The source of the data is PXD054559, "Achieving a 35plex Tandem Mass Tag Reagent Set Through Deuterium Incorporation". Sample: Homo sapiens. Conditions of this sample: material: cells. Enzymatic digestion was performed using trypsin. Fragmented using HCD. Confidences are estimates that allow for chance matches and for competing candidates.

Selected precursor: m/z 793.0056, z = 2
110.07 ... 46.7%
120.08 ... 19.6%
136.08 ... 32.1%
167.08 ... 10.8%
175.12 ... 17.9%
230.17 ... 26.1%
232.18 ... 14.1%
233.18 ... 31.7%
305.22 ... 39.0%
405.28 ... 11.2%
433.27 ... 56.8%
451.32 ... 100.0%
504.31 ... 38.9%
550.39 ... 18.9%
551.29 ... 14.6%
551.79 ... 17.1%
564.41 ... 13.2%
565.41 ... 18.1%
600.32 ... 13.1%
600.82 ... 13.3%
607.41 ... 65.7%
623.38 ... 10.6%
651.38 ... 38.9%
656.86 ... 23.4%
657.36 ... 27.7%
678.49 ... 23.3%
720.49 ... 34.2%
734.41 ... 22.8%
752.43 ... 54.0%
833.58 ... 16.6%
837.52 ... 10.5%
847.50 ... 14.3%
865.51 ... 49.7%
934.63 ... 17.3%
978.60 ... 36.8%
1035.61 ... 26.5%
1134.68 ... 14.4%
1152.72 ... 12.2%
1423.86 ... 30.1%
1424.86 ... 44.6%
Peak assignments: 451.32 is y1, 550.39 is y2, 607.41 is y3, 720.49 is y4, 833.58 is y5, 934.63 is y6, 1152.72 is y8, 433.27 is b1, 504.31 is b2, 651.38 is b3, 752.43 is b4, 865.51 is b5, 978.60 is b6, 1035.61 is b7, 1134.68 is b8, 847.50 is b5-H2O, 405.28 is a1, 623.38 is a3, 837.52 is a5, 120.08 is F immonium, 305.22 is cleaved tag
Call: [+304.2071]-QAFTLLGVK[+304.2071], very strong, 99%
Formula: C62[13C]14H127N13[15N]4O18
Theoretical neutral mass: 1583.9896 Da
Error: +4.4 ppm
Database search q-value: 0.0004
Neutral mass: 1583.997 Da